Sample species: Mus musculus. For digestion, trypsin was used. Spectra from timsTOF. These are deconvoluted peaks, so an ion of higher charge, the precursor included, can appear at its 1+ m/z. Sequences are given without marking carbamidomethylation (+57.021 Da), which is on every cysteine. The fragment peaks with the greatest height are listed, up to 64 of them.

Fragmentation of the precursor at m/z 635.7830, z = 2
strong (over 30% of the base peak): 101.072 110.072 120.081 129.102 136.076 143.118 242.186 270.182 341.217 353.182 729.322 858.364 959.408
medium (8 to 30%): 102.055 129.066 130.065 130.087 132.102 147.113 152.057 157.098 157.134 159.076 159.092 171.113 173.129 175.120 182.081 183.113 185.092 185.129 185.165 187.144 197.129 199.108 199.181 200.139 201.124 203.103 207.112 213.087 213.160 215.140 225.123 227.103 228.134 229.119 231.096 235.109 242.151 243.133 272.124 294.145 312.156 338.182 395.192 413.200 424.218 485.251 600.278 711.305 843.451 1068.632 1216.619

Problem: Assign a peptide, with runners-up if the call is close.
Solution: [Gln->pyro-Glu]-QTVTEEDFYR (secure)

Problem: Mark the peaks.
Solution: 120.08 (immonium F), 136.08 (immonium Y), 729.32 (y5), 101.07 (immonium Q), 959.41 (y7), 858.36 (y6), 600.28 (y4), 175.12 (y1), 102.06 (immonium E), 395.19 (b4-H2O), 485.25 (y3), 213.09 (b2), 185.09 (a2), 338.18 (y2), 294.15 (b3-H2O), 413.20 (b4), 312.16 (b3), 711.31 (y5-H2O)

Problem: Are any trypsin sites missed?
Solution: No missed cleavages.

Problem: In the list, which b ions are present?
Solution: b2, b3 and b4.